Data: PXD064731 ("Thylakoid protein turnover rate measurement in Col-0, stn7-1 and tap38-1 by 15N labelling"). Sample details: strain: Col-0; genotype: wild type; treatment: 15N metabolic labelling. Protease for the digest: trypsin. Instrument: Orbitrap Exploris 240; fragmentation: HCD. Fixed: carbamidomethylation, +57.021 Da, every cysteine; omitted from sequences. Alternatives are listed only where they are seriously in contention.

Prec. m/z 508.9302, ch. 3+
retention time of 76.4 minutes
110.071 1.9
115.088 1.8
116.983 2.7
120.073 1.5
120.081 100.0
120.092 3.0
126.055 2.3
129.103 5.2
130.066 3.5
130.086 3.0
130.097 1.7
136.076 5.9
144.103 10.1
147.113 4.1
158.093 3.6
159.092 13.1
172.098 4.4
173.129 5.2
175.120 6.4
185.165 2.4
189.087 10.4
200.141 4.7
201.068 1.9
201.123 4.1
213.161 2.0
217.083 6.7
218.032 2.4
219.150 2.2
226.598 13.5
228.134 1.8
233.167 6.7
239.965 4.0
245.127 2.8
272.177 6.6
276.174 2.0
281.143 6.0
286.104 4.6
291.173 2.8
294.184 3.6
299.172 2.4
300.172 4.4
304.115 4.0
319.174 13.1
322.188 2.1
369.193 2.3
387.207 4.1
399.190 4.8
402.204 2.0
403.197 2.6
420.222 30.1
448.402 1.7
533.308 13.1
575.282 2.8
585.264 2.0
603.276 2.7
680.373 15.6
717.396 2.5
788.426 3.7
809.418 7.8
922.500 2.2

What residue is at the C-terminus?
Arginine, symbol R.

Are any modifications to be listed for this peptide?
No, none.

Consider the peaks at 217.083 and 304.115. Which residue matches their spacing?
The two peaks differ by 87.032; this matches serine (S), residue mass 87.032.

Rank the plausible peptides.
SESIWIEFITGSR
How sure: 99%
Alternative assignments: none close

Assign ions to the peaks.
120.081 [immonium F], 158.093 [y1-17], 159.092 [immonium W], 173.129 [SI-28 internal], 175.120 [y1], 189.087 [a2], 201.123 [SI internal], 217.083 [b2], 245.127 [y2-17], 272.177 [IW-28 internal], 286.104 [b3-18], 300.172 [IW internal], 304.115 [b3], 319.174 [y3], 369.193 [SIW-18 internal], 387.207 [SIW internal], 399.190 [b4-18], 402.204 [y4-18], 403.197 [y4-17], 420.222 [y4], 533.308 [y5], 575.282 [a5], 585.264 [b5-18], 603.276 [b5], 680.373 [y6], 809.418 [y7], 922.500 [y8]

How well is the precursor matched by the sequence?
Calc. m/z 508.9279, error +4.4 ppm.

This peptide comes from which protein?
Photosystem I assembly protein Ycf4 (ycf4, P56788), residues 5 to 17.

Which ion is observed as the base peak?
m/z 120.081, ion immonium F, the immonium ion of phenylalanine.

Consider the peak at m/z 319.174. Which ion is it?
For m/z 319.174, the assignment is y3: the last 3 residues (GSR), charge 1+.